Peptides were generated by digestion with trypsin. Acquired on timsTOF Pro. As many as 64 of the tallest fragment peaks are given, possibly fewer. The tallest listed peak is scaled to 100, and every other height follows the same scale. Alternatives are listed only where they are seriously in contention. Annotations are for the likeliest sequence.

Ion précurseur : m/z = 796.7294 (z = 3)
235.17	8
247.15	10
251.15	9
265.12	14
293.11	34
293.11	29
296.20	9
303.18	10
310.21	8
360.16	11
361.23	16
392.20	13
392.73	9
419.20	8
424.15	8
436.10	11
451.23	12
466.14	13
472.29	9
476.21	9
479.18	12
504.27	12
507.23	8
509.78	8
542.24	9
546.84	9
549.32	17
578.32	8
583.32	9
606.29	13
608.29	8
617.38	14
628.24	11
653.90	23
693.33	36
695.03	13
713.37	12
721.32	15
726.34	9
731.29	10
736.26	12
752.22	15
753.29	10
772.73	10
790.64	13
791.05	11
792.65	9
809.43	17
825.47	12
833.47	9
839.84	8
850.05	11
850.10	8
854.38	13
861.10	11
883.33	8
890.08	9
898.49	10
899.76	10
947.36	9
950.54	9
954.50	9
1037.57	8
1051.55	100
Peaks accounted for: 247.15 [b2], 360.16 [int(IMD)], 392.20 [int(FIM)], 507.23 [int(FIMD)], 549.32 [y4], 606.29 [b5], 693.33 [b6], 791.05 [parent-NH3 3+], 825.47 [y6], 954.50 [y7], 1051.55 [y8]
Call: VFIMDSC[+57.0215]EELIPEYLNFVR[+14.0157]
Posterior probability: 35%